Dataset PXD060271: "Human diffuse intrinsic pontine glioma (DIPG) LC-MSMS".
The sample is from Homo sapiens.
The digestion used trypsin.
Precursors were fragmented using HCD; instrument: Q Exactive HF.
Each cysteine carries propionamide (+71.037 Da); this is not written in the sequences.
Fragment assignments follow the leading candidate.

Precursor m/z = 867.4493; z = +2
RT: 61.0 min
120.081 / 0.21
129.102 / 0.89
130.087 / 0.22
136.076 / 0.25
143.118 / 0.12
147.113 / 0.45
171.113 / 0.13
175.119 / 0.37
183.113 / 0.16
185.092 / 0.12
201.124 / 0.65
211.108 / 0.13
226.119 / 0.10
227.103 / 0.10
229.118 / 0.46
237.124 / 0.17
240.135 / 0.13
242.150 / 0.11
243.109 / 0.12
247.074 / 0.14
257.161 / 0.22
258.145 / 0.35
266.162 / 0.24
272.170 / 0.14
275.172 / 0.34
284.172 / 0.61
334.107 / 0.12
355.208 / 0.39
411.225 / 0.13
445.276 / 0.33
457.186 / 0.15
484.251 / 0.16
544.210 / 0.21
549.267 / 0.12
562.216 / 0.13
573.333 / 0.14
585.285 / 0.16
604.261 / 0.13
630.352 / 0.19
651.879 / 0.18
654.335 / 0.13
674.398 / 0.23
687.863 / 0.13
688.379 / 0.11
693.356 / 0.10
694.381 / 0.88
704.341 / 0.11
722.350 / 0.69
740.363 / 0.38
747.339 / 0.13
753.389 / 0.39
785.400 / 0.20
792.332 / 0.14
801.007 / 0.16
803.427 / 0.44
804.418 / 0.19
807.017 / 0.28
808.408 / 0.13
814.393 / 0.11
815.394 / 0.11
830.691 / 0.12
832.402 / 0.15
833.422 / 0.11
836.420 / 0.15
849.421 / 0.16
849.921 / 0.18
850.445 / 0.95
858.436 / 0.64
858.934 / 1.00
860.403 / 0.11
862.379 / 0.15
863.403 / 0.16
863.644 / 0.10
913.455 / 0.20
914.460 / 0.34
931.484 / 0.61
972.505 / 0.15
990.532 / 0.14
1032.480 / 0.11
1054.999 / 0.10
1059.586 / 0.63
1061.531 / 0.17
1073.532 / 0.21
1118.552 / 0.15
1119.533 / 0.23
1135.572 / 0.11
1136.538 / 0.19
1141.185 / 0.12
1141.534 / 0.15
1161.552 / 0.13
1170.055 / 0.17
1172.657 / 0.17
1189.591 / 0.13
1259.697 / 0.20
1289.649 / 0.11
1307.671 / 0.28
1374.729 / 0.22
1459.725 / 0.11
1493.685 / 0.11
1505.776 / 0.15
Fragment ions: 129.102 is y1-H2O; 130.087 is y1-NH3; 147.113 is y1; 201.124 is a2; 211.108 is b2-H2O; 229.118 is b2; 257.161 is y2-H2O; 258.145 is y2-NH3; 275.172 is y2; 334.107 is MDS internal; 445.276 is y4; 544.210 is b5-H2O; 562.216 is b5; 573.333 is y5; 630.352 is y11^2; 687.863 is y12^2; 753.389 is y13^2; 785.400 is b7-H2O; 803.427 is y7; 858.436 is precursor-H2O^2; 858.934 is precursor-NH3^2; 913.455 is b8-H2O; 914.460 is y8-NH3; 931.484 is y8; 1059.586 is y9; 1161.552 is b10; 1172.657 is y10; 1259.697 is y11; 1374.729 is y12; 1459.725 is b13; 1505.776 is y13
Top candidate: EVMDSLKQETQGLQK
Conf.: fairly confident, 90%
Competing matches: none in contention
Elemental formula: C72H124N20O27S | Monoisotopic mass: 1732.8665 Da | Precursor mass error: +10.1 ppm | Share of listed intensity explained: 44% | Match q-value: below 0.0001 | Protein match: Structural maintenance of chromosomes protein 4 (SMC4, Q9NTJ3) | Precursor neutral mass: 1732.884 Da | Order not shown by the fragments: E1-V2, E9-T10, G12-L13